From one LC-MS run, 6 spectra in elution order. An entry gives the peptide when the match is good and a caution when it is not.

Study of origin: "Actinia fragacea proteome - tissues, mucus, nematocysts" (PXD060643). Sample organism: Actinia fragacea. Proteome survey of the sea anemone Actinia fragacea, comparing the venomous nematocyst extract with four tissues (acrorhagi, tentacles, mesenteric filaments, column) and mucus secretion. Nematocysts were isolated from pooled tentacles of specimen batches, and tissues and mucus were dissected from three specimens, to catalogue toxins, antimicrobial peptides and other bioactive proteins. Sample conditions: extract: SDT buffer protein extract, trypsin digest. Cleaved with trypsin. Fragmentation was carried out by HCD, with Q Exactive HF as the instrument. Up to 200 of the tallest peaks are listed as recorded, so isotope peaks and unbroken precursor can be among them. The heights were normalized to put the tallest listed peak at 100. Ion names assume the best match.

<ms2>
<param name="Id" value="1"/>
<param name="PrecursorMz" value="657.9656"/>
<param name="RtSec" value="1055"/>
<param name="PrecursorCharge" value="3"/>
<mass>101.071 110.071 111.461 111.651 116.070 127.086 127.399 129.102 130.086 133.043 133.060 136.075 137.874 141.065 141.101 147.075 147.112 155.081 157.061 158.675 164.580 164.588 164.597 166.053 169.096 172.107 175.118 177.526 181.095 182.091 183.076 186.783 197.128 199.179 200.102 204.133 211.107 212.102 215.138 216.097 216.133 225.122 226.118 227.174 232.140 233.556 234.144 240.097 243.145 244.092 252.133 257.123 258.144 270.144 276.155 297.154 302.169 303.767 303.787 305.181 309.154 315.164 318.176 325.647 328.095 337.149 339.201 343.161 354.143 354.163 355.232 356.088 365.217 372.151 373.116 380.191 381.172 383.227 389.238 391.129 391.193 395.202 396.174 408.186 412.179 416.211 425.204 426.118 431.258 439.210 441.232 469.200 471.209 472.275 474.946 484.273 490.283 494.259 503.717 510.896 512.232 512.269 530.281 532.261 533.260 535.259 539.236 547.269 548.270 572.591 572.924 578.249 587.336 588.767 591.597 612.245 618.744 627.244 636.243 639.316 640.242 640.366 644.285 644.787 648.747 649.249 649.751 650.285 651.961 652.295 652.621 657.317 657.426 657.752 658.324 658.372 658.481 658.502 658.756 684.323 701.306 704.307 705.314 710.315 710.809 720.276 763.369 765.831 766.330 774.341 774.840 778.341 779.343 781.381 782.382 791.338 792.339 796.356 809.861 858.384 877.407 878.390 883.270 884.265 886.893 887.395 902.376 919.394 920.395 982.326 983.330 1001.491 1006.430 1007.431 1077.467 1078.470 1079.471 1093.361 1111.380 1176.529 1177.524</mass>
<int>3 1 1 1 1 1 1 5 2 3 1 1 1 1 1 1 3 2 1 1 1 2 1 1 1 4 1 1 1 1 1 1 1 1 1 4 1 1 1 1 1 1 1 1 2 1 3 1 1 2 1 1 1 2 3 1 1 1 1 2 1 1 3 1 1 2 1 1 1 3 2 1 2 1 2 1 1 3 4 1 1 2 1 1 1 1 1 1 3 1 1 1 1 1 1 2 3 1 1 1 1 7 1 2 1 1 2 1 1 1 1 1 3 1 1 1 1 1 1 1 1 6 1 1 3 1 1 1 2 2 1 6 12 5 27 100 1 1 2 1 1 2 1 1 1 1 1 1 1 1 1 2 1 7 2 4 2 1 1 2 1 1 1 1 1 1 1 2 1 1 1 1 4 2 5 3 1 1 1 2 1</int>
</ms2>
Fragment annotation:
* 175.118 = y1
* 232.140 = y2
* 395.202 = y3
* 532.261 = y4
* 704.307 = y6
* 791.338 = y7
* 396.174 = y7^2
* 919.394 = y8
* 1006.430 = y9
* 503.717 = y9^2
* 1077.467 = y10
* 539.236 = y10^2
* 1176.529 = y11
* 588.767 = y11^2
* 710.315 = y13^2
* 774.341 = y14^2
* 809.861 = y15^2
* 858.384 = y16^2
* 572.591 = y16^3
* 886.893 = y17^2
* 591.597 = y17^3
* 200.102 = b2
* 257.123 = b3
* 796.356 = b8
* 902.376 = y8-17
* 644.285 = y12-17^2
* 701.306 = y13-18^2
* 765.831 = y14-17^2
* 182.091 = b2-18
* 183.076 = b2-17
* 240.097 = b3-17
* 337.149 = b4-17
* 408.186 = b5-17
* 535.259 = b6-18
* 650.285 = b7-18
* 778.341 = b8-18
* 877.407 = b9-18
* 878.390 = b9-17
* 101.071 = a1
* 172.107 = a2
* 651.961 = prec-18^3
* 226.118 = AGP internal
* 258.144 = VAS internal
* 297.154 = PAQ internal
* 343.161 = DQV internal
* 372.151 = QDQ internal
* 412.179 = PAQD internal
* 110.071 = imm. H
* 136.075 = imm. Y
* 533.260 = y4+i
* 572.924 = y16^3+i
* 644.787 = y12-17^2+i
* 652.295 = prec-18^3+i
* 705.314 = y6+i
* 766.330 = y14-17^2+i
* 774.840 = y14^2+i
* 779.343 = b8-18+i
* 792.339 = y7+i
* 887.395 = y17^2+i
* 920.395 = y8+i
* 1007.431 = y9+i
* 1078.470 = y10+i
* 1079.471 = y10+2i
* 1177.524 = y11+i
First choice: QAGPAQDQVASQSGDHYGR 99%
Share of listed intensity explained: 23%

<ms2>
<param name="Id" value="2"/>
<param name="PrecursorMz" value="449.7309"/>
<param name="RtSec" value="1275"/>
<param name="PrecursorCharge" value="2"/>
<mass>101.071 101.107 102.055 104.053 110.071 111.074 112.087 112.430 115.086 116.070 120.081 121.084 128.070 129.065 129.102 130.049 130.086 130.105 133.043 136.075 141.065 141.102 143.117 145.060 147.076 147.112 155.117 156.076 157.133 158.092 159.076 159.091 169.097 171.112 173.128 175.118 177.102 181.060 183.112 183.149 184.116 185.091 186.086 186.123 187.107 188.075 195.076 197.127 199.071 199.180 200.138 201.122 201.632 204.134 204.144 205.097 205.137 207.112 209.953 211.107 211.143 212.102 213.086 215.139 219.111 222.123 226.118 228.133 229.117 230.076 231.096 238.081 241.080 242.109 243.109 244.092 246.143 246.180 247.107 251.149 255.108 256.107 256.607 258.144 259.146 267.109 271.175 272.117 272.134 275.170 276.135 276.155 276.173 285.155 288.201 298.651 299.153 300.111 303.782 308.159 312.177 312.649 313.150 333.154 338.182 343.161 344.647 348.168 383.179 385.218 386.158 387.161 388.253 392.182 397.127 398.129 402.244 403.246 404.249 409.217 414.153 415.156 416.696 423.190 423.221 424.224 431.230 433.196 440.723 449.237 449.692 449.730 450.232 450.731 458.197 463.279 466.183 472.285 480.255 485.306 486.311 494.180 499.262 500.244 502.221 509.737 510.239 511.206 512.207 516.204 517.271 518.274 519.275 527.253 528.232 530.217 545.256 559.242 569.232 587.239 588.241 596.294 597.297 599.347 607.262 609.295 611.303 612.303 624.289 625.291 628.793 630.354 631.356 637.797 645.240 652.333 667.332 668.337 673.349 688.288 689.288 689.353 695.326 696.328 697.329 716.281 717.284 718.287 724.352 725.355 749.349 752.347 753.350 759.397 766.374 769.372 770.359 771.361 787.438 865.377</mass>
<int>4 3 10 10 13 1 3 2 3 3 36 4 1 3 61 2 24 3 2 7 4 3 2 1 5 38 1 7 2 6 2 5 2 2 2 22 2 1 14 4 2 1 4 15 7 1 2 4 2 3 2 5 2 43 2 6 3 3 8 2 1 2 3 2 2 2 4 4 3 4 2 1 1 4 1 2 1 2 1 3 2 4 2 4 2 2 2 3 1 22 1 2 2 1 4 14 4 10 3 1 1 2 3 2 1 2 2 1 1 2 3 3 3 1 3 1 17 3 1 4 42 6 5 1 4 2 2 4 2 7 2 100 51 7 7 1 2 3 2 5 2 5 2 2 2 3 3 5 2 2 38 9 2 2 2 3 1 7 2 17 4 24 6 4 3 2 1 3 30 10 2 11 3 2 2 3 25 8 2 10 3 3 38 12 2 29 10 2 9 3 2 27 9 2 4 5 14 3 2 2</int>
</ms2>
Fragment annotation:
* 147.112 = y1
* 204.134 = y2
* 275.170 = y3
* 388.253 = y4
* 485.306 = y5
* 599.347 = y6
* 300.111 = b2
* 414.153 = b3
* 511.206 = b4
* 256.107 = b4^2
* 624.289 = b5
* 312.649 = b5^2
* 695.326 = b6
* 348.168 = b6^2
* 752.347 = b7
* 129.102 = y1-18
* 130.086 = y1-17
* 186.123 = y2-18
* 187.107 = y2-17
* 258.144 = y3-17
* 397.127 = b3-17
* 494.180 = b4-17
* 607.262 = b5-17
* 272.117 = a2
* 386.158 = a3
* 596.294 = a5
* 667.332 = a6
* 724.352 = a7
* 440.723 = prec-18^2
* 449.730 = prec^2
* 101.107 = imm. K
* 112.087 = imm. R-17
* 130.105 = y1-18+i
* 205.137 = y2+i
* 256.607 = b4^2+i
* 259.146 = y3-17+i
* 276.173 = y3+i
* 398.129 = b3-17+i
* 415.156 = b3+i
* 450.232 = prec^2+i
* 450.731 = prec^2+2i
* 486.311 = y5+i
* 512.207 = b4+i
* 597.297 = a5+i
* 625.291 = b5+i
* 668.337 = a6+i
* 696.328 = b6+i
* 697.329 = b6+2i
* 725.355 = a7+i
* 753.350 = b7+i
First choice: C(pyrocam)RNPLAGK 75%

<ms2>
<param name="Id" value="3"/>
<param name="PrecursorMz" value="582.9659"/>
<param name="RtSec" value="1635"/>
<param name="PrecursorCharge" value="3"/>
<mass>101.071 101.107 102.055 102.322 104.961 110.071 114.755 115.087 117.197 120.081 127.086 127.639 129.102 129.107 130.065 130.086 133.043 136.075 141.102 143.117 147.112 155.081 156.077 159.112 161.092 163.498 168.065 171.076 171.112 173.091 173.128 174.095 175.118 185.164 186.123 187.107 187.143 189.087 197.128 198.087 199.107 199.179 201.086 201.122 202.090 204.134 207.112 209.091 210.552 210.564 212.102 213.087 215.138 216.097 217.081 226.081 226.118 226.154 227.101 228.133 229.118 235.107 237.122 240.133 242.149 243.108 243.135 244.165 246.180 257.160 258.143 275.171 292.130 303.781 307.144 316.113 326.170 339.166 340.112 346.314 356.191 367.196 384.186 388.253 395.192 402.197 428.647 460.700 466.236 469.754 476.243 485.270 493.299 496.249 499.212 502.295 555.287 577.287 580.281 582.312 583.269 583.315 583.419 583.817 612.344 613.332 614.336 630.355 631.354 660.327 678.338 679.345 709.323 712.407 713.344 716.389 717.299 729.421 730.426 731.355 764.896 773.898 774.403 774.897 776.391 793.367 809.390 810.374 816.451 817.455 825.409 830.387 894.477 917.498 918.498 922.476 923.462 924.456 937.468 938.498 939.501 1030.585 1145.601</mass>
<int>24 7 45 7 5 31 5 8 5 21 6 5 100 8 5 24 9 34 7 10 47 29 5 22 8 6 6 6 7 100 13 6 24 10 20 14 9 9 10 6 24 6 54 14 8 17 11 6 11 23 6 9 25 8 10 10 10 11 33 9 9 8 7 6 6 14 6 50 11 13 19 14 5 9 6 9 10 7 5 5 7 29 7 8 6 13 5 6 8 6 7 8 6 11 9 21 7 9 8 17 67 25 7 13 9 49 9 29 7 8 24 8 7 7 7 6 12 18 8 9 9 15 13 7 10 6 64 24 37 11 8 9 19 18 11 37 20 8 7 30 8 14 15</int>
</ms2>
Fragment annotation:
* 147.112 = y1
* 275.171 = y2
* 388.253 = y3
* 502.295 = y4
* 630.355 = y5
* 729.421 = y6
* 816.451 = y7
* 917.498 = y8
* 1030.585 = y9
* 1145.601 = y10
* 716.389 = y13^2
* 773.898 = y14^2
* 201.086 = b2
* 316.113 = b3
* 717.299 = b7
* 830.387 = b8
* 129.102 = y1-18
* 130.086 = y1-17
* 257.160 = y2-18
* 258.143 = y2-17
* 485.270 = y4-17
* 243.135 = y4-17^2
* 613.332 = y5-17
* 764.896 = y14-18^2
* 173.091 = a2
* 577.287 = prec-17^3
* 356.191 = QNL internal
* 402.197 = DTGK internal
* 101.071 = imm. Q
* 101.107 = imm. K
* 102.055 = imm. E
* 174.095 = a2+i
* 202.090 = b2+i
* 614.336 = y5-17+i
* 631.354 = y5+i
* 730.426 = y6+i
* 774.403 = y14^2+i
* 817.455 = y7+i
* 918.498 = y8+i
First choice: AEDTGKDLTSVQNLQK 99%
Share of listed intensity explained: 38%

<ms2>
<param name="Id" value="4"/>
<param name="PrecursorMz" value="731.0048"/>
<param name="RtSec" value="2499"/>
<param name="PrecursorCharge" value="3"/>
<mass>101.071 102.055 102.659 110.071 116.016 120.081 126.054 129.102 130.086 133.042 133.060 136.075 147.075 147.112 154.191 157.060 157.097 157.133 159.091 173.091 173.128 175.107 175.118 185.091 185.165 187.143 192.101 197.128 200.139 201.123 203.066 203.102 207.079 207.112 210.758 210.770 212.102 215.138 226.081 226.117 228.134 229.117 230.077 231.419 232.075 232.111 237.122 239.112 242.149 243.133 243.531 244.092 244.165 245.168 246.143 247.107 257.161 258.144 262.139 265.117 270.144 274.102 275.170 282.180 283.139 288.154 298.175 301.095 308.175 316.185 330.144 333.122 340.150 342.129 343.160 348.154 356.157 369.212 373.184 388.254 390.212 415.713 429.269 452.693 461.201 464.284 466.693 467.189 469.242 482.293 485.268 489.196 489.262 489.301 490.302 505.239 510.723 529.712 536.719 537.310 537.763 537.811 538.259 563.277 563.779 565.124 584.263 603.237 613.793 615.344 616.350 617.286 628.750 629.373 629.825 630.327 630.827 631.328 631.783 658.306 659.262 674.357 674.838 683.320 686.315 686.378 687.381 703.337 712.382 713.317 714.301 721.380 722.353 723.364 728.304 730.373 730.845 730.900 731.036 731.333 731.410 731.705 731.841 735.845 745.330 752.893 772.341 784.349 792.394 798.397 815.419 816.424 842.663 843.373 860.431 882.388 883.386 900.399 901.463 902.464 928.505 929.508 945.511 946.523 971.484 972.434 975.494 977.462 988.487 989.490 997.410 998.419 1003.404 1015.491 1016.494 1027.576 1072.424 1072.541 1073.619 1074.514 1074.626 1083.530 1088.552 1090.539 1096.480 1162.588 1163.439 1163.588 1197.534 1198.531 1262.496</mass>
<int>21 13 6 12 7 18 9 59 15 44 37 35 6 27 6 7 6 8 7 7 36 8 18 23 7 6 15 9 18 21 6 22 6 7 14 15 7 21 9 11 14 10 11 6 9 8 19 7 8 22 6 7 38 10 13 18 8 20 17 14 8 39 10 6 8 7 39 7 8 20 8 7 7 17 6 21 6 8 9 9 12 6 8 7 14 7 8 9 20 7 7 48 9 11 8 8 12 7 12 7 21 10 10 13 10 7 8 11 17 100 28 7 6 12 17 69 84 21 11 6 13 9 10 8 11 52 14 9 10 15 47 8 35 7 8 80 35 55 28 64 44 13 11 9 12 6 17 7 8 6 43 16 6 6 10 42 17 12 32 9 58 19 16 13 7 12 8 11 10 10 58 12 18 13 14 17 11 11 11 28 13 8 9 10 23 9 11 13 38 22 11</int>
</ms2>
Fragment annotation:
* 147.112 = y1
* 615.344 = y6
* 308.175 = y6^2
* 686.378 = y7
* 815.419 = y8
* 928.505 = y9
* 1027.576 = y10
* 629.825 = y12^2
* 230.077 = b2
* 659.262 = b6
* 772.341 = b7
* 466.693 = b8^2
* 1003.404 = b9
* 1163.439 = b10
* 1262.496 = b11
* 129.102 = y1-18
* 130.086 = y1-17
* 798.397 = y8-17
* 102.055 = imm. E
* 133.042 = imm. C(cam)
* 616.350 = y6+i
* 630.327 = y12^2+i
* 630.827 = y12^2+2i
* 631.328 = y12^2+3i
* 687.381 = y7+i
* 816.424 = y8+i
* 929.508 = y9+i
First choice: NDGKEDIC(cam)AC(cam)VIEAPGSNLK isolated at M+1 90%
Share of listed intensity explained: 25%

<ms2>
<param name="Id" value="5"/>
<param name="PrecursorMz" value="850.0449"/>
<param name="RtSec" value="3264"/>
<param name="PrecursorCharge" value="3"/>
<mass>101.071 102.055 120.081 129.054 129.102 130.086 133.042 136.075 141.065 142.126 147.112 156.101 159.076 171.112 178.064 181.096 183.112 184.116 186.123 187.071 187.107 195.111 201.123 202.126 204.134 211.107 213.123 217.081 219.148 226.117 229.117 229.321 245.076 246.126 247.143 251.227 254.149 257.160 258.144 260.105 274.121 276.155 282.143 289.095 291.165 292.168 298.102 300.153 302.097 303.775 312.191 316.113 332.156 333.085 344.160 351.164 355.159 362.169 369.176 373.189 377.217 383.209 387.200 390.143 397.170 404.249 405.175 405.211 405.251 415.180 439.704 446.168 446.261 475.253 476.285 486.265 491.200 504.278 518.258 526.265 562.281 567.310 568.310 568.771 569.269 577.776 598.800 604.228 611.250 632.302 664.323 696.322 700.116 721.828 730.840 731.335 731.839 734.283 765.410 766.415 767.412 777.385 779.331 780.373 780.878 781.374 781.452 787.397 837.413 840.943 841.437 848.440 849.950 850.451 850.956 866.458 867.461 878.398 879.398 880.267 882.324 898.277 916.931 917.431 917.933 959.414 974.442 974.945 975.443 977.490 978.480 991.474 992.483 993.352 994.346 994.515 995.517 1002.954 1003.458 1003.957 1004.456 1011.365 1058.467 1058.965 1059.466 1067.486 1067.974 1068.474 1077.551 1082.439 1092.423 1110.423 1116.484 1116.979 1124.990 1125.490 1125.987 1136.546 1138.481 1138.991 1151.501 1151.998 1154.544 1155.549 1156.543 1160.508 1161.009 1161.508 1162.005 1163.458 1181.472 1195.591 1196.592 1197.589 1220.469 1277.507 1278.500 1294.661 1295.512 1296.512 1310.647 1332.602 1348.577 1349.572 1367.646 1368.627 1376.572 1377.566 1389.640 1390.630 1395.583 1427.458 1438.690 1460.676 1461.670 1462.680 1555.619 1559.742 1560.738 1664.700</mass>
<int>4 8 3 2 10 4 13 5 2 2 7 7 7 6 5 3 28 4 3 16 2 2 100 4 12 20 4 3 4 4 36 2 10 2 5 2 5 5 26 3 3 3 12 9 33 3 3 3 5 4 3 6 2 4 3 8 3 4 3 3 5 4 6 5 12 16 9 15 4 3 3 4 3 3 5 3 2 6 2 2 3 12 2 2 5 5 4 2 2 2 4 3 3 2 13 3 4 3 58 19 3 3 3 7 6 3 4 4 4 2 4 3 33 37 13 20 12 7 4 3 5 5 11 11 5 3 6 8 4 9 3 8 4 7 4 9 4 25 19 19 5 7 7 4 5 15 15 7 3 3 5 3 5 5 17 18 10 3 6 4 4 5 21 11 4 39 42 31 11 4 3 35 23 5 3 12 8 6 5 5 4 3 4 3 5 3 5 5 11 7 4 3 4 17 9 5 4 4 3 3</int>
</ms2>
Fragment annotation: none
First choice: unknown

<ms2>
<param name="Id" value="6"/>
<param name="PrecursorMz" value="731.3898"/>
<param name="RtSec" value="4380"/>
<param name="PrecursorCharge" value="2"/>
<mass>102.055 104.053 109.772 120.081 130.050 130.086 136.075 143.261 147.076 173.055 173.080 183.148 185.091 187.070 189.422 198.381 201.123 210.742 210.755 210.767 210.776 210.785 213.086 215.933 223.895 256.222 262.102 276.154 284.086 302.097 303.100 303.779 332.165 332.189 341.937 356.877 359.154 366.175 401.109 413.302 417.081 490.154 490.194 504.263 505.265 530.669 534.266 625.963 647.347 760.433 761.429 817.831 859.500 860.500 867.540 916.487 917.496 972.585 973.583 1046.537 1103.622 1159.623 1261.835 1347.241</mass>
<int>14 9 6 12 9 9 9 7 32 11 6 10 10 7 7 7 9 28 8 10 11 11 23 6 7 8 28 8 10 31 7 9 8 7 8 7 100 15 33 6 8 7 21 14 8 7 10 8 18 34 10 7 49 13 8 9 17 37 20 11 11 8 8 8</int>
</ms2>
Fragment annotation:
* 147.076 = y1
* 262.102 = y2
* 359.154 = y3
* 490.194 = y4
* 366.175 = b3
* 534.266 = b5
* 647.347 = b6
* 760.433 = b7
* 859.500 = b8
* 972.585 = b9
* 1103.622 = b10
* 130.050 = y1-17
* 201.123 = a2
* 185.091 = PD-28 internal
* 213.086 = PD internal
* 104.053 = imm. M
* 860.500 = b8+i
* 973.583 = b9+i
First choice: DLHPAILVIMPDQ 99%
Share of listed intensity explained: 49%